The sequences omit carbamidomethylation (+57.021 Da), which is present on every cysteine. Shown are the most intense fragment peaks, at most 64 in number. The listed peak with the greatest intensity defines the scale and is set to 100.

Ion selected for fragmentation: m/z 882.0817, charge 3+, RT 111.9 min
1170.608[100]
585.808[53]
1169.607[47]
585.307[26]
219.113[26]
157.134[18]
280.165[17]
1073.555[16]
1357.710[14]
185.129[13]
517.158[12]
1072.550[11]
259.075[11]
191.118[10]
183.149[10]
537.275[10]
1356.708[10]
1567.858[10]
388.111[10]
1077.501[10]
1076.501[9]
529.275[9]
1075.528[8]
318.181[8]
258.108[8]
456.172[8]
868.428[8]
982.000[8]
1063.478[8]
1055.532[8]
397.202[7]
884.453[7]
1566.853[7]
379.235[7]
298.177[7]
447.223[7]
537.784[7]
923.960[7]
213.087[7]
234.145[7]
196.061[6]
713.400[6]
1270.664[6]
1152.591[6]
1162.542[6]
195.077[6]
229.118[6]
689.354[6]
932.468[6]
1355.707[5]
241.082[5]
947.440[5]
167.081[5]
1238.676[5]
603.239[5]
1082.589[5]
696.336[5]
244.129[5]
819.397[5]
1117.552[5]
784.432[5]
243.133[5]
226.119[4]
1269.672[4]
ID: EM[Oxidation]EEFVQSSGEHGVVVFSLGSM[Oxidation]VK (prob. 0.90)
Precursor mass error: +1.4 ppm
Matched intensity: 14%
Bonds covered: 8 of 23
Source protein: UDP-glucuronosyltransferase 2B1 (Ugt2b1, P09875)
Location: 292-315
Organism: Rattus norvegicus
Explained peaks: 517.158 is b4-H2O | 259.075 is b2-H2O | 537.275 is y5 | 388.111 is b3-H2O | 868.428 is y17 2+ | 982.000 is y19 2+ | 1055.532 is y20 2+ | 884.453 is y8 | 923.960 is y18-NH3 2+ | 213.087 is b2-CH4SO | 932.468 is y18 2+ | 1238.676 is y12 | 1082.589 is y10

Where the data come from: The sample originates from Rattus norvegicus. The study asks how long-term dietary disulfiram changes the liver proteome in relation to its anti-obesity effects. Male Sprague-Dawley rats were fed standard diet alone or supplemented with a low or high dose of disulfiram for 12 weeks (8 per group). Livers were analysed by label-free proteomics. Conditions of this sample: strain: Sprague-Dawley; material: liver; treatment: none (standard diet alone); dose: 0 mg/kg body weight; medium: standard diet; time: 12 weeks. Proteins were cut into peptides with trypsin. MS instrument: Q Exactive | fragmentation: HCD.